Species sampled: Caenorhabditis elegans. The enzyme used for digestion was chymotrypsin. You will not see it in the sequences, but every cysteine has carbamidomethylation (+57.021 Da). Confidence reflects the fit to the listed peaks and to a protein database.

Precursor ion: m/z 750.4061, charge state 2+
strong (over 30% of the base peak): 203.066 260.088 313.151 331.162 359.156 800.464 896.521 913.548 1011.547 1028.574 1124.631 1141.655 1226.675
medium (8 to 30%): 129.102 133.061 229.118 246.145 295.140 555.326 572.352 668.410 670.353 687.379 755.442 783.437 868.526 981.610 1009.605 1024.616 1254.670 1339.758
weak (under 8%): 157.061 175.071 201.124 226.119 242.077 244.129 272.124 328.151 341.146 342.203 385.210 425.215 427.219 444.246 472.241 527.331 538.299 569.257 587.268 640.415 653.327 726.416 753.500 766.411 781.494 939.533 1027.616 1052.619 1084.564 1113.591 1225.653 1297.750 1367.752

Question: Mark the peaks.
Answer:
  260.088 b3
  1028.574 y9
  1141.655 y10
  331.162 a4
  1226.675 a12
  913.548 y8
  1124.631 y10-17
  1011.547 y9-17
  896.521 y8-17
  800.464 y7
  359.156 b4
  203.066 b2
  1254.670 b12
  687.379 y6
  783.437 y7-17
  572.352 y5
  246.145 y2
  133.061 y1
  555.326 y5-17
  229.118 y2-17
  670.353 y6-17
  1339.758 a13
  341.146 b4-18
  342.203 y3-17
  444.246 a5
  1084.564 b10
  272.124 internal DGV
  175.071 a2
  587.268 b6
  1367.752 b13
  472.241 b5
  385.210 internal DGVI
  569.257 b6-18
  242.077 b3-18
  1297.750 y12

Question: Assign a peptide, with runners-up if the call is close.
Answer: SDGVIDLIDRGIIN (confidence 99%)